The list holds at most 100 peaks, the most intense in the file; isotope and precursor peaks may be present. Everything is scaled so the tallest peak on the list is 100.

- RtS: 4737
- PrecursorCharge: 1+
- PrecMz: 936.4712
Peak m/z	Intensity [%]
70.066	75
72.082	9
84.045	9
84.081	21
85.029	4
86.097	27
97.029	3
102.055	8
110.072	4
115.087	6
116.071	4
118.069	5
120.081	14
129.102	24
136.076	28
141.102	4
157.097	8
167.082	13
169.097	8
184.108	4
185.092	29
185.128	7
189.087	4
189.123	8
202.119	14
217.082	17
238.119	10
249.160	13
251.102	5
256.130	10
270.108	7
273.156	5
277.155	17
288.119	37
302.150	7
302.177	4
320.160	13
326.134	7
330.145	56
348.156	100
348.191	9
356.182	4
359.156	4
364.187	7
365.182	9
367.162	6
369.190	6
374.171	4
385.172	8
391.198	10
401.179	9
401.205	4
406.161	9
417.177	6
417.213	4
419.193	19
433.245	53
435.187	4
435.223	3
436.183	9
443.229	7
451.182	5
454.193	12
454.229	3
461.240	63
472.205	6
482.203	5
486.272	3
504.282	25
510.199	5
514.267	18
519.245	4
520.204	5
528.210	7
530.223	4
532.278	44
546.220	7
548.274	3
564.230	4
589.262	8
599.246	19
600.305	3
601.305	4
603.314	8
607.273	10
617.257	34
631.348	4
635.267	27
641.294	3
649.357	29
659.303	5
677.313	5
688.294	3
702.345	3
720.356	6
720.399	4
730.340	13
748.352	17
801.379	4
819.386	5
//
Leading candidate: SEAPSYIAV
Conf.: 0.99
Mods: none | Formula: C42H65N9O15 | Monoisotopic mass: 935.4600 Da | Mass error: +4.2 ppm | Share of listed intensity explained: 57% | Bonds covered: 7 of 8 | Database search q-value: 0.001 | Protein match: Sex comb on midleg-like protein 2 (SCML2, Q9UQR0) | Location: 606-614 | Species: Homo sapiens | Measured neutral mass: 935.464 Da | Order not fixed by the main ion series: S1-E2
Marked peaks:
  70.07 imm. P
  72.08 imm. V
  84.05 imm. E-H2O
  86.10 imm. L/I
  102.06 imm. E
  136.08 imm. Y
  189.09 a2
  189.12 y2
  217.08 b2
  238.12 internal APS-H2O
  256.13 internal APS
  288.12 b3
  330.15 internal PSY-H2O
  348.16 internal PSY
  348.19 internal YIA
  364.19 internal SYI
  367.16 b4-H2O
  385.17 b4
  419.19 internal APSY
  435.22 internal SYIA
  454.19 b5-H2O
  461.24 internal PSYI
  472.21 b5
  532.28 internal PSYIA
  607.27 a6
  617.26 b6-H2O
  631.35 y6-H2O
  635.27 b6
  649.36 y6
  720.36 a7
  720.40 y7
  730.34 b7-H2O
  748.35 b7
  801.38 b8-H2O
  819.39 b8

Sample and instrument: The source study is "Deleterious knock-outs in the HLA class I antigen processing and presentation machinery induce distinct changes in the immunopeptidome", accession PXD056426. Sample from Homo sapiens. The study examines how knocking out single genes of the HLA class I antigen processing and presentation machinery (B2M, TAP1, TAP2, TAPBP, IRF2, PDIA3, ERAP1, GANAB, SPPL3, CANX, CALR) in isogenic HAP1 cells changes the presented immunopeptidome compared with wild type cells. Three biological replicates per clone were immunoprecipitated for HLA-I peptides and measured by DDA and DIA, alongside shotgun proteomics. Recorded for this sample: strain: HAP1; material: cultured cells; extract: HLA class I immunopeptides (W6/32 immunoprecipitation). The workflow contained no protease digestion step. The mass spectrometer used was Q Exactive HF, with HCD as the fragmentation method.